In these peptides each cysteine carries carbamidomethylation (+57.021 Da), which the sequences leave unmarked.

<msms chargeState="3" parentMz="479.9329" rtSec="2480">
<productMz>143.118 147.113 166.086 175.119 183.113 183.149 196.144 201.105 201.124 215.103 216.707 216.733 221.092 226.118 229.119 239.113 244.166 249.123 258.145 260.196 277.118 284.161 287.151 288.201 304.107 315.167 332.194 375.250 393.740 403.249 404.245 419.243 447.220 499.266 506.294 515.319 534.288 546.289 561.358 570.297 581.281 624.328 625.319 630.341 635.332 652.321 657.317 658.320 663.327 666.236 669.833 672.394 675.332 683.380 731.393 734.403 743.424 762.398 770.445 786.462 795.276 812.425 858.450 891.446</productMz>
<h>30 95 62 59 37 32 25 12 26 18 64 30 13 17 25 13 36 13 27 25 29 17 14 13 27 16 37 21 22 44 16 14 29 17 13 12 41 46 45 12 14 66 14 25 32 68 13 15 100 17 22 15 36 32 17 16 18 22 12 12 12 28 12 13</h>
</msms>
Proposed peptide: FRYGGAPQSLTLK
Match probability: 90%
PTMs: none; Chemical formula: C66H104N18O18; Calculated mass: 1436.7776 Da; Error: -0.5 ppm; Matched intensity: 21%; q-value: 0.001; Neutral mass: 1436.777 Da
Annotated peaks:
y1	147.113
y2	260.196
b2-NH3	287.151
y7++	393.740
y5	561.358
b5	581.281
a6	624.328
b6	652.321
y6-NH3	672.394
y7	786.462
Probably mixed in: RFVMEVEVDGQK [z=3] - y3 332.194, y4 447.220, b4 534.288, y5 546.289, b5 663.327, y6 675.332, b6 762.398

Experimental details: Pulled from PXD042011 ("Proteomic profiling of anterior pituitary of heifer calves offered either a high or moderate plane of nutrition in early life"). The specimen is from Bos taurus. The sample: material: anterior pituitary; time: 21 weeks of age. Cleavage enzyme: trypsin. Mass spectrometer Q Exactive HF, fragmentation HCD.